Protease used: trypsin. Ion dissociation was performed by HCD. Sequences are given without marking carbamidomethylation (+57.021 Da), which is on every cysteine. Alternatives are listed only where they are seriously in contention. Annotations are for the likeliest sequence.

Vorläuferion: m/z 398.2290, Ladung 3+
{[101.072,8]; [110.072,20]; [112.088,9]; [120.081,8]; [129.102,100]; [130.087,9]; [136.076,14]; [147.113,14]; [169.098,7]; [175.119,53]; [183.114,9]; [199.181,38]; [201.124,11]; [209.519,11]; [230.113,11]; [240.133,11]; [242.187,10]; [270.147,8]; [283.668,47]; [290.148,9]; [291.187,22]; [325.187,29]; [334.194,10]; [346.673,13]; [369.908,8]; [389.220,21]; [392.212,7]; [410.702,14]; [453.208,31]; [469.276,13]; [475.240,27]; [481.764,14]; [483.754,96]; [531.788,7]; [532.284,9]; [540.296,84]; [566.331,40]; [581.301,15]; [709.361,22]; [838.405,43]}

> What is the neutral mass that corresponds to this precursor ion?
1191.665 Da, obtained as 3 × (m/z − 1.00728).

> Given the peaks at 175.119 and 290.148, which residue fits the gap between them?
Subtraction gives 115.029, which matches the residue mass of aspartate (D) (115.027).

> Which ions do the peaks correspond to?
175.119 -> y1 +R, 290.148 -> y2 +D, 453.208 -> y3 +Y, 581.301 -> y4 +K, 709.361 -> y5 +Q, 838.405 -> y6 +E, 483.754 -> y7²⁺ +K, 540.296 -> y8²⁺ +L, 346.673 -> y5-NH3²⁺, 410.702 -> y6-H2O²⁺, 475.240 -> y7-NH3²⁺, 531.788 -> y8-NH3²⁺, 199.181 -> a2, 242.187 -> int LK, 101.072 -> Q immonium, 112.088 -> R-NH3 immonium, 136.076 -> Y immonium

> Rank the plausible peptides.
1. LLKEQKYDR [0.99]

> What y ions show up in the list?
y1, y2, y3, y4, y5, y6, y7 and y8.

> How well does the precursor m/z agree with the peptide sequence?
Calculation gives m/z 398.2277, hence an error of +3.3 ppm.

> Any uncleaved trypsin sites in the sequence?
Yes, 2: after K3 and K6.